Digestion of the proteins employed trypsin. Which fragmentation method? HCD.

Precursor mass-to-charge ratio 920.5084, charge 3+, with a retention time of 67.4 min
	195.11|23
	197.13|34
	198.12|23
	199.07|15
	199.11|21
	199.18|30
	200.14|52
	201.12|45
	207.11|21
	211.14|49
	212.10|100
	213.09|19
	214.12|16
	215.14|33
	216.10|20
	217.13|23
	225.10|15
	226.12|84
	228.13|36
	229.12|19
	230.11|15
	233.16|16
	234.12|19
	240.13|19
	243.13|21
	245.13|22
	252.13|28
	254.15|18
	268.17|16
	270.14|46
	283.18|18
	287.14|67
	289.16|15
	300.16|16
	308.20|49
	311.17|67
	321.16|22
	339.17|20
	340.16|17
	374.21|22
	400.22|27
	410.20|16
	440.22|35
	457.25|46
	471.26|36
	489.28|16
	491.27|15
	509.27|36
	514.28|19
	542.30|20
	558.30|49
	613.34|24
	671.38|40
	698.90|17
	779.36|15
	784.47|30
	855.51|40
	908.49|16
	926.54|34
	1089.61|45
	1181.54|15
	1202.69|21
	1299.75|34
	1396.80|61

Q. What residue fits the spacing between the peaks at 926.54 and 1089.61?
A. Peak-to-peak difference 163.07; matches tyrosine (Y), residue mass 163.06.

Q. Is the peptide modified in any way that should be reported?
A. No reportable modification.

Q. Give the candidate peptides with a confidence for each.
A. TANLPTPNVPATSVPPIYAALLTPQGR - 98%

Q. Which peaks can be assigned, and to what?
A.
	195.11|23 [n/a]
	197.13|34 [n/a]
	198.12|23 [n/a]
	199.07|15 [n/a]
	199.11|21 [n/a]
	199.18|30 [n/a]
	200.14|52 [n/a]
	201.12|45 [n/a]
	207.11|21 [n/a]
	211.14|49 [n/a]
	212.10|100 [n/a]
	213.09|19 [n/a]
	214.12|16 [n/a]
	215.14|33 [n/a]
	216.10|20 [n/a]
	217.13|23 [n/a]
	225.10|15 [n/a]
	226.12|84 [n/a]
	228.13|36 [n/a]
	229.12|19 [n/a]
	230.11|15 [n/a]
	233.16|16 [n/a]
	234.12|19 [n/a]
	240.13|19 [n/a]
	243.13|21 [n/a]
	245.13|22 [n/a]
	252.13|28 [internal-PAT-H2O]
	254.15|18 [n/a]
	268.17|16 [internal-VPA]
	270.14|46 [internal-PAT]
	283.18|18 [n/a]
	287.14|67 [b3]
	289.16|15 [n/a]
	300.16|16 [n/a]
	308.20|49 [internal-PPI]
	311.17|67 [internal-PNV]
	321.16|22 [n/a]
	339.17|20 [n/a]
	340.16|17 [n/a]
	374.21|22 [internal-PIY]
	400.22|27 [b4]
	410.20|16 [internal-PTPN]
	440.22|35 [y4-NH3]
	457.25|46 [y4]
	471.26|36 [internal-PPIY]
	489.28|16 [n/a]
	491.27|15 [n/a]
	509.27|36 [internal-PTPNV]
	514.28|19 [n/a]
	542.30|20 [internal-PPIYA]
	558.30|49 [y5]
	613.34|24 [internal-PPIYAA]
	671.38|40 [y6]
	698.90|17 [y13^2]
	779.36|15 [n/a]
	784.47|30 [y7]
	855.51|40 [y8]
	908.49|16 [b9]
	926.54|34 [y9]
	1089.61|45 [y10]
	1181.54|15 [n/a]
	1202.69|21 [y11]
	1299.75|34 [y12]
	1396.80|61 [y13]

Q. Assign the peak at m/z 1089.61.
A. The ion y10 accounts for m/z 1089.61: the last 10 residues (YAALLTPQGR), charge 1+.

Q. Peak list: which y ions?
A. y4, y5, y6, y7, y8, y9, y10, y11, y12 and y13.